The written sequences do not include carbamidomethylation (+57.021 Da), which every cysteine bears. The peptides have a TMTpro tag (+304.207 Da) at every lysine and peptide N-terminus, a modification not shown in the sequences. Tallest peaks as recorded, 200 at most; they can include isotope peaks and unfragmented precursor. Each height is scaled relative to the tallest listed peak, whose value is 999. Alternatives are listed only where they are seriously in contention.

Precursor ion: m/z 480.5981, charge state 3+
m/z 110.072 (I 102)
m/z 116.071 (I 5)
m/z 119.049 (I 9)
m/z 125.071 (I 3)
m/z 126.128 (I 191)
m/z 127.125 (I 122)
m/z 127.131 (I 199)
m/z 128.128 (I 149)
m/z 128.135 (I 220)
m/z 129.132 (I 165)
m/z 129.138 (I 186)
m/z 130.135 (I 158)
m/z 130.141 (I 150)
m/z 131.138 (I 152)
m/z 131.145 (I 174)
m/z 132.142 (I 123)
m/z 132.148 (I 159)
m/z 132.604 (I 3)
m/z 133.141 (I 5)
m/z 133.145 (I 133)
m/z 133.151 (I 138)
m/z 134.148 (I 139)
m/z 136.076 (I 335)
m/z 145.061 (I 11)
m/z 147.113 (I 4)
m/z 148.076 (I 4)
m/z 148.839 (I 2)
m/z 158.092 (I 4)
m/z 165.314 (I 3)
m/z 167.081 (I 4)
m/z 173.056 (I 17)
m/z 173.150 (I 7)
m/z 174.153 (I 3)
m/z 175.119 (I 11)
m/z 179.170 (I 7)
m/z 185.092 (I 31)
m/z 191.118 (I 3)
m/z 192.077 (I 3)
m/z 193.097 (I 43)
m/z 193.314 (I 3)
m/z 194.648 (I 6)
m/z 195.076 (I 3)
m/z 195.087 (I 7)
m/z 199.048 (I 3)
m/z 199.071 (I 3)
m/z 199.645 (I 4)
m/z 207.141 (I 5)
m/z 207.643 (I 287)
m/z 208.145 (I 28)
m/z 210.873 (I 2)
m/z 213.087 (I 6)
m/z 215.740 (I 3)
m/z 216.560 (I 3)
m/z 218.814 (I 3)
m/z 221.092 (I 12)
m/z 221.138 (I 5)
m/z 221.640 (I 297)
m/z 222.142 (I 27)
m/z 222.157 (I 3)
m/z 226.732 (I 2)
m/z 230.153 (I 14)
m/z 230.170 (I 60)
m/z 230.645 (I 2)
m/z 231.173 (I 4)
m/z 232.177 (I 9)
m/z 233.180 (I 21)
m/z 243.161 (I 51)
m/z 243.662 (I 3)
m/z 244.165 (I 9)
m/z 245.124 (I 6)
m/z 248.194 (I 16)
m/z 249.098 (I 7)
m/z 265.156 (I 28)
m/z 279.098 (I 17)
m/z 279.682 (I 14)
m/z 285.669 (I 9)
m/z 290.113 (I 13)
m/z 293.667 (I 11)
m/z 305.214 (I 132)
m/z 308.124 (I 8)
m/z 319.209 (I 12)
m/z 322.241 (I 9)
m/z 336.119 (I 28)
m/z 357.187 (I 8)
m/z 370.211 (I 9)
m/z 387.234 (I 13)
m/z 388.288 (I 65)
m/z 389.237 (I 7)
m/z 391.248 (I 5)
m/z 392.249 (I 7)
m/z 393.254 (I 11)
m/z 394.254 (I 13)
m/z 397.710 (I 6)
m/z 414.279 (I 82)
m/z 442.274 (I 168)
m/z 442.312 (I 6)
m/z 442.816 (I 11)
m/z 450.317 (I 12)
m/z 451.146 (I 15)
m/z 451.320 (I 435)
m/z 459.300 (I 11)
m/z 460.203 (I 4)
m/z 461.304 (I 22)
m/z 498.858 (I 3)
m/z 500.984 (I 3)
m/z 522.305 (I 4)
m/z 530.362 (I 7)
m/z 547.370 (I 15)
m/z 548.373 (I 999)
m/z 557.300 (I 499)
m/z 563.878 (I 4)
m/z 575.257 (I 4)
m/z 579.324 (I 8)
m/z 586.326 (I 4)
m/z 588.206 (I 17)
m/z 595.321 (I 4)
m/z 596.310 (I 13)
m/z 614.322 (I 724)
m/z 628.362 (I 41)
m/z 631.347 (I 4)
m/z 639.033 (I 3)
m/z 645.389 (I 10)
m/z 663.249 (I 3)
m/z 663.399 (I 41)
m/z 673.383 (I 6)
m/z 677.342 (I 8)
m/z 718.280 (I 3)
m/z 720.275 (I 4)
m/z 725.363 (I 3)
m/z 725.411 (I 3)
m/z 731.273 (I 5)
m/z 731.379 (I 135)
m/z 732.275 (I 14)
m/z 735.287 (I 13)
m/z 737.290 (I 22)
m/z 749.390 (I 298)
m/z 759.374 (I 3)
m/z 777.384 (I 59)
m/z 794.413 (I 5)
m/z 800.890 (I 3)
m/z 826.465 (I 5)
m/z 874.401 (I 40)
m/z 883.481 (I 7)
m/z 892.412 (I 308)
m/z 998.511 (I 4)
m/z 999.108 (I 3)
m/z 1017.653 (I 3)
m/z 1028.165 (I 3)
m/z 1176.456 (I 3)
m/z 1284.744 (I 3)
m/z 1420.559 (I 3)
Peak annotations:
| m/z | ion |
|---|---|
| 451.320 | y(1) |
| 548.373 | y(2) |
| 663.399 | y(3) |
| 826.465 | y(4) |
| 883.481 | y(5) |
| 998.511 | y(6) |
| 442.274 | b(1) |
| 221.640 | b(1)++ |
| 557.300 | b(2) |
| 614.322 | b(3) |
| 777.384 | b(4) |
| 892.412 | b(5) |
| 530.362 | y(2)-H2O |
| 645.389 | y(3)-H2O |
| 596.310 | b(3)-H2O |
| 759.374 | b(4)-H2O |
| 874.401 | b(5)-H2O |
| 414.279 | a(1) |
| 586.326 | a(3) |
| 749.390 | a(4) |
| 145.061 | internal-N(+0.98)G-CO |
| 173.056 | internal-N(+0.98)G |
| 185.092 | internal-DP-CO |
| 193.097 | internal-GY-CO |
| 213.087 | internal-DP |
| 221.092 | internal-GY |
| 279.098 | internal-YD |
| 336.119 | internal-N(+0.98)GY |
| 451.146 | internal-N(+0.98)GYD |
| 110.072 | Imm-H |
| 136.076 | Imm-Y |
| 305.214 | whole tag |
| 126.128 | reporter ion |
| 127.125 | reporter ion |
| 127.131 | reporter ion |
| 128.128 | reporter ion |
| 128.135 | reporter ion |
| 129.132 | reporter ion |
| 129.138 | reporter ion |
| 130.135 | reporter ion |
| 130.141 | reporter ion |
| 131.138 | reporter ion |
| 131.145 | reporter ion |
| 132.142 | reporter ion |
| 132.148 | reporter ion |
| 133.141 | reporter ion |
| 133.145 | reporter ion |
| 133.151 | reporter ion |
| 134.148 | reporter ion |
| 222.142 | b(1)++ isotope |
Proposed sequence: HN(+0.98)GYDPK, probability 99%
Share of listed intensity explained: 85% | Cleavages seen: 6 of 6 | Protein: Creatine kinase S-type, mitochondrial (CKMT2, A0A9F2N2V7) | Position in protein: 131-137 | Organism: Python bivittatus | Observed mass: 1438.772 Da

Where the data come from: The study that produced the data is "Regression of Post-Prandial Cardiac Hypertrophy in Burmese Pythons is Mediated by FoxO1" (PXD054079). The origin of the sample is Python bivittatus. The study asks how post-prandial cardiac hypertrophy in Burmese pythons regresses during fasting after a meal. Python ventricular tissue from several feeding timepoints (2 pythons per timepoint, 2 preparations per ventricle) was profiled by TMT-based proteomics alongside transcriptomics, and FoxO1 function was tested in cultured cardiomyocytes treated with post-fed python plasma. Sample details: material: heart ventricle tissue; mixed: pooled feeding timepoints (TMT multiplex). The digest was prepared with trypsin. Data were collected on Q Exactive HF-X. Peaks come from MaxQuant's processed lists, in which most multiply charged fragments are given as 1+.